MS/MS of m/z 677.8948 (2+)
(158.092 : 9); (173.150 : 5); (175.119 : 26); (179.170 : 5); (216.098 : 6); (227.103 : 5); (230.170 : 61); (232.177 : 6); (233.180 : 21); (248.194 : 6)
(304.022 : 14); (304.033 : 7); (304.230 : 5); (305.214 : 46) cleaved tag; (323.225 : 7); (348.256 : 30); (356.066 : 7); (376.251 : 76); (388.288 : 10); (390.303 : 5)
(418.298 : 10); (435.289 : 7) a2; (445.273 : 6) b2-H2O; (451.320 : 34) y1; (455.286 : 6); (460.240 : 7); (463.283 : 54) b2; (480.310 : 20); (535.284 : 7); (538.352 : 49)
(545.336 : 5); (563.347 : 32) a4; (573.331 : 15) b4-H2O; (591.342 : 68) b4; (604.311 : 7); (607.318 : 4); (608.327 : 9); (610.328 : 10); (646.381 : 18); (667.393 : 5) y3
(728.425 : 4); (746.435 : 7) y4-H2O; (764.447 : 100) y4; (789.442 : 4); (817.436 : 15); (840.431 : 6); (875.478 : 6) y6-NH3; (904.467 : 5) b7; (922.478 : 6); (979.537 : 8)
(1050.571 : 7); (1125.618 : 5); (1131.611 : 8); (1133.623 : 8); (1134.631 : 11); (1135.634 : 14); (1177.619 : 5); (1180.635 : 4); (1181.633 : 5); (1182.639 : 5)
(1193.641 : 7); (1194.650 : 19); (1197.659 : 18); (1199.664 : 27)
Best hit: (+304.21)-TGAGPSEK(+304.21) (confidence 50%); (+304.21)-GATGPTDK(+304.21) (confidence 5%)

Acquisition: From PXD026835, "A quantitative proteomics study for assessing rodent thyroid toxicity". Species: Rattus norvegicus. Experimental condition: strain: Wistar (RjHan:WI), male; material: liver; fraction: 2. Proteins were proteolysed with trypsin. The spectra come from Q Exactive HF, and fragmentation was by HCD.